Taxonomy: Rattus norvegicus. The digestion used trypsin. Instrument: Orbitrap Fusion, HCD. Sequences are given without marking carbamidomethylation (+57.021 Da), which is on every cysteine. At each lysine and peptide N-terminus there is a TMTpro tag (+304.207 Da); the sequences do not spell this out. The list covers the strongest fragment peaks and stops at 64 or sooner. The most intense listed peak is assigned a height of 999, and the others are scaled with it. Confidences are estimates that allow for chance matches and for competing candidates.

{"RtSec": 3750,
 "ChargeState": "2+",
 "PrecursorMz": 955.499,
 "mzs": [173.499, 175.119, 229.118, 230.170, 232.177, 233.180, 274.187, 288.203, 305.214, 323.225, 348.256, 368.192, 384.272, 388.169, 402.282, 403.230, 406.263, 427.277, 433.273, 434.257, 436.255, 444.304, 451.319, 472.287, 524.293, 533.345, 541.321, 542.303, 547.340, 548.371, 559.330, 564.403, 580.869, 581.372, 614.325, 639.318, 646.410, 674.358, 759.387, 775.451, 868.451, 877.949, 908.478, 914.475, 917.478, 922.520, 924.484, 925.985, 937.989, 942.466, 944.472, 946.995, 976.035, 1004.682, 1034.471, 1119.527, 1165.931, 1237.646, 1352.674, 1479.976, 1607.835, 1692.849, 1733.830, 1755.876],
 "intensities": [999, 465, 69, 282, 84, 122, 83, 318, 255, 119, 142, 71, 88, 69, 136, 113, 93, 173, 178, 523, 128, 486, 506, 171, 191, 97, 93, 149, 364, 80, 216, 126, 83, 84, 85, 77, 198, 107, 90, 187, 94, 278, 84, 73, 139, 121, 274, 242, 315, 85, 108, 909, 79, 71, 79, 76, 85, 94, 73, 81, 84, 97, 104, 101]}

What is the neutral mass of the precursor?
1908.983 Da = 2 × (m/z − 1.00728).

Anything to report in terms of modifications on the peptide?
No, none to report.

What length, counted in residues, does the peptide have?
13 residues.

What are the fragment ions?
* 946.995 = prec-NH3++
* 434.257 = b1+
* 444.304 = y3+
* 175.119 = y1+
* 547.340 = b2+
* 288.203 = y2+
* 305.214 = intact tag
* 559.330 = y4+
* 646.410 = b3+
* 775.451 = b4+
* 427.277 = y3-NH3+
* 542.303 = y4-NH3+
* 922.520 = b5+
* 674.358 = y5+
* 868.451 = b12++
* 406.263 = a1+
* 541.321 = y4-H2O+

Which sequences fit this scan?
ELVEFAQDDDRLR (almost certain, 99%)

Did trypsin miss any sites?
n = 1; after R11.

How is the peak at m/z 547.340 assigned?
m/z 547.340: b2+, the first 2 residues (EL), charge 1+.

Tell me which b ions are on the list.
b1, b2, b3, b4, b5 and b12.